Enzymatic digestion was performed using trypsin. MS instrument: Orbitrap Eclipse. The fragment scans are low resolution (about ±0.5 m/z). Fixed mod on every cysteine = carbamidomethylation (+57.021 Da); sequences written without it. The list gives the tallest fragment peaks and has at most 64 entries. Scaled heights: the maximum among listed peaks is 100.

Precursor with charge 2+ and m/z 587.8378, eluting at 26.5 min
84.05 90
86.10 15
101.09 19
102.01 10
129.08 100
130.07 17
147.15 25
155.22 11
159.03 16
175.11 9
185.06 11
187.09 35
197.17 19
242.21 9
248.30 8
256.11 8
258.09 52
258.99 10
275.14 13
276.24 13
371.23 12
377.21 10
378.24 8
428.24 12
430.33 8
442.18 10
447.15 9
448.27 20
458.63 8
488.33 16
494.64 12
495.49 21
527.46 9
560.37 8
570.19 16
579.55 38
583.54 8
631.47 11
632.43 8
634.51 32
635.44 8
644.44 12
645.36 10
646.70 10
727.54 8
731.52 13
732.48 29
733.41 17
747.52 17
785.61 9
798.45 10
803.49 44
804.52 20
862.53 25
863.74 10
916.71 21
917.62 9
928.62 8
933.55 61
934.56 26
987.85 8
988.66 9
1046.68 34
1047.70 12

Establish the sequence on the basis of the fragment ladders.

From precursor m/z 587.8378 and charge 2+, the neutral mass comes to 1173.661 Da.

From a start of water plus a proton (19.018), the y ions read from the C-terminal end:
y1 147.15: +128.13 = K/Q
y2 276.24: +129.09 = E
y3 377.21: +100.97 = T
y4 448.27: +71.06 = A
y? 634.51: +186.24 = possibly W, or A + D, or E + G, or S + V (order not shown)
y? 747.52: +113.01 = L/I
y? 862.53: +115.01 = D
y? 933.55: +71.02 = A
y? 1046.68: +113.13 = L/I
Mass difference, last y ion to MH+: 127.99 = K/Q

Here is the b series, read from the N-terminus and starting from a proton (1.007):
b2 242.21: +241.20 = possibly K/Q + L/I (order not shown)
b? 428.24: +186.03 = possibly W, or A + D, or E + G, or S + V (order not shown)
b? 727.54: +299.30 = possibly L/I + W (order not shown)
b? 798.45: +70.91 = A
Delta (MH+ - H2O - last b): 358.21 = a stretch of undetermined residues

So far the sequence reads (K/Q)LADL[gap 186.24]ATE(K/Q), with masses in place of the unread parts. L is written for L/I.

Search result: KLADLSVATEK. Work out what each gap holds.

186.24 Da is SV, whose residues add up to 186.100.
Total: 1173.661 Da calculated, 1173.661 Da from the precursor.

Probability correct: 0.99
Peak labels: imm L/I (86.10), a1 (101.09), y1-H2O (129.08), y1 (147.15), b2 (242.21), y2 (276.24), y3 (377.21), b4 (428.24), y4-H2O (430.33), y4 (448.27), y6 (634.51), y6 iso1 (635.44), b7 (727.54), y7 (747.52), b8 (798.45), y8 (862.53), y9 (933.55), y9 iso1 (934.56), y10 (1046.68), y10 iso1 (1047.70)